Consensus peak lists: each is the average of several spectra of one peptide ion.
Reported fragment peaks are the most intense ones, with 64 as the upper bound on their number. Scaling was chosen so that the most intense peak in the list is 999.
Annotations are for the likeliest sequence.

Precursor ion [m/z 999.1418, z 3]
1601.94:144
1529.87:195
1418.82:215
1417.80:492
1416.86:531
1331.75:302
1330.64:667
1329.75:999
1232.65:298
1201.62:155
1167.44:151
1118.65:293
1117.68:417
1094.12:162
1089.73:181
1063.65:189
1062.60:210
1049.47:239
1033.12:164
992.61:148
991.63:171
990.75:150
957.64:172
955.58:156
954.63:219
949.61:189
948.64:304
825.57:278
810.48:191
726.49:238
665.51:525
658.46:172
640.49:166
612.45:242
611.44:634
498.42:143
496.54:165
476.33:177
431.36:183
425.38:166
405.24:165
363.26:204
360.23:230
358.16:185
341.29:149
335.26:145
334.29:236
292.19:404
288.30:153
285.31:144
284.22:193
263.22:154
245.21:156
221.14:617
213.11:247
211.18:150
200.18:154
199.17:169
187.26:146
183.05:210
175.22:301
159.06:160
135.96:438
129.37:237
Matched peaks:
- 159.06: Imm-W
- 175.22: y1
- 221.14: b2
- 288.30: y2
- 292.19: b3
- 363.26: b4
- 425.38: y3
- 476.33: b5
- 496.54: b10++
- 611.44: y4
- 612.45: y4 isotope
- 665.51: y10++
- 726.49: y5
- 825.57: y6
- 954.63: y7
- 955.58: y7 isotope
- 991.63: b10
- 1062.60: b11
- 1117.68: y8
- 1118.65: y8 isotope
- 1232.65: y9
- 1329.75: y10
- 1330.64: y10 isotope
- 1416.86: y11 or y26++
- 1529.87: y12
Proposed peptide: YGAALSADELAAFDALSPDYEVDWHLR
Reliability: 99%
Close rivals: none found
Molecular formula: C136H195N33O44; Monoisotopic mass: 2994.4036 Da; Matched intensity: 52%; Cleavages seen: 17 of 26

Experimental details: The sample under study is from Zea mays. These are HCD spectra. Fragment masses are of low resolution, good to about 0.5 m/z.